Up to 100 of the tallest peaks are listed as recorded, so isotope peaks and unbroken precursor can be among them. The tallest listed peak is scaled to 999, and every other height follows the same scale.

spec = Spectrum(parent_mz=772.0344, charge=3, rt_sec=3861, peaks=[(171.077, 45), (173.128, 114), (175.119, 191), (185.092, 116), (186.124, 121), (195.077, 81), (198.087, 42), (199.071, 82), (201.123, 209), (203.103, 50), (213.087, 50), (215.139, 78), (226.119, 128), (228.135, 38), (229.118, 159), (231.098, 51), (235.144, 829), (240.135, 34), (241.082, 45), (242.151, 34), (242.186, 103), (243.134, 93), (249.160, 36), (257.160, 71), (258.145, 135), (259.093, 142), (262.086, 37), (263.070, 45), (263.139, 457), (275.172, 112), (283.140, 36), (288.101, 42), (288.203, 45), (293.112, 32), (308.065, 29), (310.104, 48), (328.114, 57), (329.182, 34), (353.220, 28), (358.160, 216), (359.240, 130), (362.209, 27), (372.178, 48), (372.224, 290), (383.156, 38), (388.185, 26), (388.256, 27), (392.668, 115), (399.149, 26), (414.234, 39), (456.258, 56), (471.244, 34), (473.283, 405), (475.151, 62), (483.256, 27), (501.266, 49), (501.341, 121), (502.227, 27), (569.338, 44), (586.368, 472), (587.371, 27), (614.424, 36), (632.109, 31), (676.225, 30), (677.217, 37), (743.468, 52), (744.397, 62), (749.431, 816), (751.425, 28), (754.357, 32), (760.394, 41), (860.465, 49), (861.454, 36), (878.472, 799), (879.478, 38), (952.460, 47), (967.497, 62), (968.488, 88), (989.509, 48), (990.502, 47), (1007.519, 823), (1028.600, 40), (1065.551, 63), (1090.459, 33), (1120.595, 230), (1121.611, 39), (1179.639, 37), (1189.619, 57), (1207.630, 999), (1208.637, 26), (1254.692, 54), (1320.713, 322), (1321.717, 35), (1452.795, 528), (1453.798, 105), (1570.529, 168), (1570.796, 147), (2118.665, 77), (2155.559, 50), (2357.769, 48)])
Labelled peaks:
173.128	IS-CO internal
175.119	y1
186.124	GK internal
201.123	IS internal
203.103	a2
213.087	b2-H2O
215.139	LE-CO internal
228.135	LN internal
231.098	b2
241.082	EE-H2O internal
242.186	KI internal
243.134	LE internal
259.093	EE internal
262.086	M[Oxidation]N internal
263.070	DM[Oxidation] internal
288.203	y2
293.112	EY internal
328.114	b3-H2O
359.240	y3
372.178	LEE internal
388.185	SDGK internal
414.234	DGKI internal
456.258	y4-NH3
473.283	y4
475.151	b4-H2O
569.338	y5-NH3
586.368	y5
587.371	y5 M+1
676.225	b6-H2O
749.431	y6
860.465	y7-H2O
861.454	y7-NH3
878.472	y7
879.478	y7 M+1
989.509	y8-H2O
1007.519	y8
1120.595	y9
1189.619	y10-H2O
1207.630	y10
1208.637	y10 M+1
1320.713	y11
1321.717	y11 M+1
Candidate: ETDM[Oxidation]NSDGKISLEEYLNALR (confidence 0.99)
Elemental formula: C96H156N26O38S | Theoretical neutral mass: 2313.0795 Da | Intensity explained: 56% | Backbone bonds with an ion: 12 of 19 | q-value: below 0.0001 | Species: Schistosoma mansoni

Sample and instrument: The material is from Schistosoma mansoni. The sample: material: esophageal fragment; time: adult, 45 days after mouse infection. The protease used was trypsin.